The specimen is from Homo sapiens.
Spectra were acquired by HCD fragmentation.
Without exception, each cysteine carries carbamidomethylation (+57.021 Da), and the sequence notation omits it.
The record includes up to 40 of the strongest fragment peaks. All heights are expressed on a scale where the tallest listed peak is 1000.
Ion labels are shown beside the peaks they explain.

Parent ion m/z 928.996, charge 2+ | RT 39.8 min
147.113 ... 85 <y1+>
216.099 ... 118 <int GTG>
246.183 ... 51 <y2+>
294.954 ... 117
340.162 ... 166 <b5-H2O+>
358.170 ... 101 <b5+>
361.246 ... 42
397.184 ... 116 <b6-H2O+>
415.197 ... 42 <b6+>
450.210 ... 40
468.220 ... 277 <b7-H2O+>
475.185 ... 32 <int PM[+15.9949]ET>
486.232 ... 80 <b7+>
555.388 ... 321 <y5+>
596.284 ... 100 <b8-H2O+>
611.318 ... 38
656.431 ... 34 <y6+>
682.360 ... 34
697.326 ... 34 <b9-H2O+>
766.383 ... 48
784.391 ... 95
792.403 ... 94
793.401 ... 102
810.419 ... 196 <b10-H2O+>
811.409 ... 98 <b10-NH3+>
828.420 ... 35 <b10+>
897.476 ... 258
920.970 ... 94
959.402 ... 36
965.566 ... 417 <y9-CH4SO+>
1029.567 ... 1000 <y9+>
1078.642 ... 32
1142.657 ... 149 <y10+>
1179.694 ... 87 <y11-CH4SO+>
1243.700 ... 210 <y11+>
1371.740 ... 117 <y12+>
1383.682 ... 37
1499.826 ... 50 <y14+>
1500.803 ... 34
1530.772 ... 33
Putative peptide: GAAGTGAQTLPM[+15.9949]ETPLVVK (very high)
PTMs: oxidation on M12; Monoisotopic mass: 1855.9713 Da; Explained intensity: 78%; Bond coverage: 10 of 18; Source protein: Serpin A12 (SERPINA12, Q8IW75); Location: 367-385; Organism: Homo sapiens; Order not fixed by the main ion series: G1-T5, P11-E13, P15-V17